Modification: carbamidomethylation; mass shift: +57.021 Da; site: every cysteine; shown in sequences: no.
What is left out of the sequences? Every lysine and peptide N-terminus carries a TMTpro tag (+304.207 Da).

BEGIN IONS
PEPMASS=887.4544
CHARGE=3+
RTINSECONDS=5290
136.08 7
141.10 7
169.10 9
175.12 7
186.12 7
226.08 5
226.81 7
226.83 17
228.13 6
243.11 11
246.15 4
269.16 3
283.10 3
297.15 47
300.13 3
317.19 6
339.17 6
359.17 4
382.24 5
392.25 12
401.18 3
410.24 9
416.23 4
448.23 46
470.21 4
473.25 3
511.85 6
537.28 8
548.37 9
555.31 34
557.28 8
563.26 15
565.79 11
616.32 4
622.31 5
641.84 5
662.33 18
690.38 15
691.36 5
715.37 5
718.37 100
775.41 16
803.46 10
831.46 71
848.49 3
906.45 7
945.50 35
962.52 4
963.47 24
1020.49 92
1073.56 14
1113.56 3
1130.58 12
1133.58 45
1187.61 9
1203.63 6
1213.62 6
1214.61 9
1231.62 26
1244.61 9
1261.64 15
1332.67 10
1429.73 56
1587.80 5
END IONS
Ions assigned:
175.12,y1
246.15,y2
317.19,y3
448.23,y4
563.26,y5
662.33,y6
775.41,y7
906.45,y8
963.47,y9
1020.49,y10
1133.58,y11
1261.64,y12
1332.67,y13
1429.73,y14
715.37,y14²⁺
1587.80,y16
392.25,b1
555.31,b2
718.37,b3
831.46,b4
945.50,b5
1073.56,b6
1130.58,b7
1231.62,b8
1244.61,y12-NH3
622.31,y12-H2O²⁺
1113.56,b7-NH3
1213.62,b8-H2O
1214.61,b8-NH3
690.38,a3
803.46,a4
1203.63,a8
141.10,PA-CO internal
169.10,PA internal
228.13,IN internal
243.11,NQ internal
297.15,PAQ internal
300.13,NQG internal
359.17,LGGM internal
401.18,NQGT internal
410.24,PAQL internal
136.08,Y immonium
Leading candidate: SYYINQGTPAQLGGMLVDMAAR (99%)
PTMs: only the fixed ones; Calculated monoisotopic mass: 2659.3423 Da; Precursor mass error: -0.3 ppm

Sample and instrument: The proteins were cleaved with trypsin. Instrument used: Orbitrap Fusion Lumos.